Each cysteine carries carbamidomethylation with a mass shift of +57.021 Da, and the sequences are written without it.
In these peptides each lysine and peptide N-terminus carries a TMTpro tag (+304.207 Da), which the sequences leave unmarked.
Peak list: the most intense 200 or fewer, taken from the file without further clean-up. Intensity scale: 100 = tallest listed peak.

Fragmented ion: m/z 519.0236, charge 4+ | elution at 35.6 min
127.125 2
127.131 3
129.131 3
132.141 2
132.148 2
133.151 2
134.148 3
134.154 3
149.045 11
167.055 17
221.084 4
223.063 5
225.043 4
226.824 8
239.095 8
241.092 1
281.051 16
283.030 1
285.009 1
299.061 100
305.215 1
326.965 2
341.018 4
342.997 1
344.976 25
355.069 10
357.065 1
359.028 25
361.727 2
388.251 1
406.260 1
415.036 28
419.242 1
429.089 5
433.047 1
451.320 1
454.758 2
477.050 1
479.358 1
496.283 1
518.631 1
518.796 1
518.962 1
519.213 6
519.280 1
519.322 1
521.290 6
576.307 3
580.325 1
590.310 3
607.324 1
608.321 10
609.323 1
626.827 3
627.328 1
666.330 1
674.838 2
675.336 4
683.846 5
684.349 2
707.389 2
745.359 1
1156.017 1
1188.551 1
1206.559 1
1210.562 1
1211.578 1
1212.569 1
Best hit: TDSVNTNEADRDK 90%
Modified residues: only the fixed ones
Elemental formula: C72[13C]14H143N21[15N]4O33
Calculated monoisotopic mass: 2072.0631 Da
Bonds covered: 10 of 12
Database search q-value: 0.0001
Identified fragments: 608.321 [b3]; 521.290 [b2]; 683.846 [y9²⁺]; 675.336 [y9-NH3²⁺]; 590.310 [b3-H2O]; 129.131 [reporter]; 134.148 [reporter]; 626.827 [y8²⁺]; 134.154 [reporter]; 576.307 [y7²⁺]; 127.131 [reporter]; 127.125 [reporter]; 132.141 [reporter]; 674.838 [y9-H2O²⁺]; 132.148 [reporter]; 133.151 [reporter]; 684.349 [y9²⁺ isotope]; 454.758 [y5²⁺]; 361.727 [y3²⁺]; 707.389 [b4]; 627.328 [y8²⁺ isotope]; 609.323 [b3 isotope]; 451.320 [y1]; 580.325 [a3]; 406.260 [b1]; 745.359 [b11-H2O²⁺]; 419.242 [y4²⁺]; 305.215 [cleaved tag]

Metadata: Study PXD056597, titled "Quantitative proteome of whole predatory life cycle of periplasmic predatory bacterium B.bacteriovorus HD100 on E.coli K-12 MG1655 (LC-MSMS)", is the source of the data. The sample was obtained from Bdellovibrio bacteriovorus HD100. Experimental condition: strain: HD100 and K-12 MG1655; material: cell pellet; genotype: wild type; medium: Ca/HEPES buffer. The proteins had been digested by trypsin. The spectra were recorded on Orbitrap Fusion Lumos.